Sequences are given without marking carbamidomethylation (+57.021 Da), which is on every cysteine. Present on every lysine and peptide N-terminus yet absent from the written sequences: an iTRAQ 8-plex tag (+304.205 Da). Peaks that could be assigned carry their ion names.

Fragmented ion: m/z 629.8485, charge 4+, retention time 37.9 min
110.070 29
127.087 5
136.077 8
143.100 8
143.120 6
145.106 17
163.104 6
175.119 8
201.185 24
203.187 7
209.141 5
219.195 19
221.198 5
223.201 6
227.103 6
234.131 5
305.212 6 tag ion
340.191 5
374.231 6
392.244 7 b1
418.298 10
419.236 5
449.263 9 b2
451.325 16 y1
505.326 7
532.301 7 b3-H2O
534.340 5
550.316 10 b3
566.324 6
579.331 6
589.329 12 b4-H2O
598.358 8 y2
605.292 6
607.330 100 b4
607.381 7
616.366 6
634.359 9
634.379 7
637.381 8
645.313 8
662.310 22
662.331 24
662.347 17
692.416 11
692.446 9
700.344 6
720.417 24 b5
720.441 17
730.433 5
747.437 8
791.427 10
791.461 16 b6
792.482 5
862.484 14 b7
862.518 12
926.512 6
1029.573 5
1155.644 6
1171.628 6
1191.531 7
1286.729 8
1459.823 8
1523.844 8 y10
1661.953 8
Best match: SGTGIAAMSVMRPELIM(+15.99)K
ID confidence: high
Also possible: SGTGIAAMSVM(+15.99)RPELIMK (very low)
Matched intensity: 34%; Bonds covered: 10 of 17; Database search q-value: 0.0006; Protein: V-type proton ATPase proteolipid subunit (ATP6V0C, A0ABI7WL58); Organism: Felis catus; Measured neutral mass: 2515.365 Da; Residues whose order the peaks leave open: S9-I16

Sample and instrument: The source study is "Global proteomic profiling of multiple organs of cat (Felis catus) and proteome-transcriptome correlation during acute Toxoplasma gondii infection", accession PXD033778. The specimen is from Felis catus. Cleaved with trypsin. Spectrometer: TripleTOF 5600.